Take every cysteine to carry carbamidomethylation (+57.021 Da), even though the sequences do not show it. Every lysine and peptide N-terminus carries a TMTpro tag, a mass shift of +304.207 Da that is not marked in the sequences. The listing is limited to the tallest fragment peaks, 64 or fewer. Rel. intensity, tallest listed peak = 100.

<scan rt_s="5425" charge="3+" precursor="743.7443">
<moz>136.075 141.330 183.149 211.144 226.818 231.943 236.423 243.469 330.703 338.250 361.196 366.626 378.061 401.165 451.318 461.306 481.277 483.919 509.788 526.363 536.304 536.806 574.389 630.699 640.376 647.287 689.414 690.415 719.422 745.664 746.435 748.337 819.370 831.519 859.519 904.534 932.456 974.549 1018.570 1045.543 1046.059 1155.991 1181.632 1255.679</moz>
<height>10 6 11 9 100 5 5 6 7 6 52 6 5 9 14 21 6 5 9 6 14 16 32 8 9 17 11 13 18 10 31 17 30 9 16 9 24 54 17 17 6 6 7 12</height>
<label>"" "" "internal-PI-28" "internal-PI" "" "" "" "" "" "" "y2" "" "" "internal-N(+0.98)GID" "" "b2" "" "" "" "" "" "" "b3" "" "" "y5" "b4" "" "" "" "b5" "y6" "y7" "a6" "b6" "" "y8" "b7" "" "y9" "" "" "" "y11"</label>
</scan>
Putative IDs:
1. GVLN(+0.98)GIDPILIATGNDWR	firm, 99%
Molecular formula: C94[13C]7H162N24[15N]2O30 | Theoretical neutral mass: 2228.2126 Da | Matched intensity: 53% | Bond coverage: 12 of 17 | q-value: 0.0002 | Organism: Bdellovibrio bacteriovorus | Observed mass: 2228.211 Da | Order not fixed by the main ion series: G1-V2, P8-I9, G14-D16, W17-R18

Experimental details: Enzymatic digestion was performed using trypsin. The measurements were made on Orbitrap Fusion Lumos.